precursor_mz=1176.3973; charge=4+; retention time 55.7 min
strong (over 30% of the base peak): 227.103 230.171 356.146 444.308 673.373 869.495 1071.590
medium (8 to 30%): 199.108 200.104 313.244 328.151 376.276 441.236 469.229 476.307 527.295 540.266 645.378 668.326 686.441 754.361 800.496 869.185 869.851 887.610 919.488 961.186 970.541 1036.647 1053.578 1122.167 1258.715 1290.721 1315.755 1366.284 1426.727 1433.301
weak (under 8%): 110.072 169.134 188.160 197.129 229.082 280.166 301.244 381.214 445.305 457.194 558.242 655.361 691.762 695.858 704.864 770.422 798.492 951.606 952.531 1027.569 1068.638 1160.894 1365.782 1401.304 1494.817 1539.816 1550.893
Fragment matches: 169.134: PV-CO internal | 197.129: PV internal | 199.108: TP internal | 200.104: AQ internal | 227.103: PE internal | 230.171: intact tag | 328.151: TPE internal | 356.146: PEE internal | 376.276: y1 | 444.308: y4-CH4SO 2+ | 457.194: TPEE internal | 469.229: PEEI internal | 476.307: y4 2+ | 527.295: b7-H2O 2+ | 540.266: PEEIA internal | 645.378: a3 | 655.361: b3-H2O | 668.326: PEEIAQ internal | 673.373: b3 | 704.864: b10-H2O 2+ | 770.422: b4 | 869.495: b5 | 887.610: y4-CH4SO | 919.488: b14 2+ | 951.606: y4 | 952.531: b6-H2O | 970.541: b6 | 1053.578: b7-H2O | 1068.638: y13 2+ | 1071.590: b7 | 1258.715: y18-CH4SO 2+ | 1290.721: y18 2+ | 1401.304: y21-CH4SO 2+ | 1426.727: b10 | 1433.301: y21 2+ | 1539.816: b11 | 1550.893: y10
Possible sequences:
1. (+229.16)-QSK(+100.02)PVTTPEEIAQVATISANGDK(+229.16)DIGNIISDAM(+15.99)K(+229.16)K(+229.16) - 40%
Measured neutral mass: 4701.560 Da

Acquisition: Organism: Mus musculus. Sample conditions: strain: C57BL/6 background; material: tibialis anterior muscle; health: mixed: healthy and Duchenne muscular dystrophy models; multiplexed genotypes: wild type, mdx, mdx52 (3 mice each); fraction: IEF fraction 33. Digestion was done with trypsin. MS instrument: Q Exactive | fragmentation: HCD.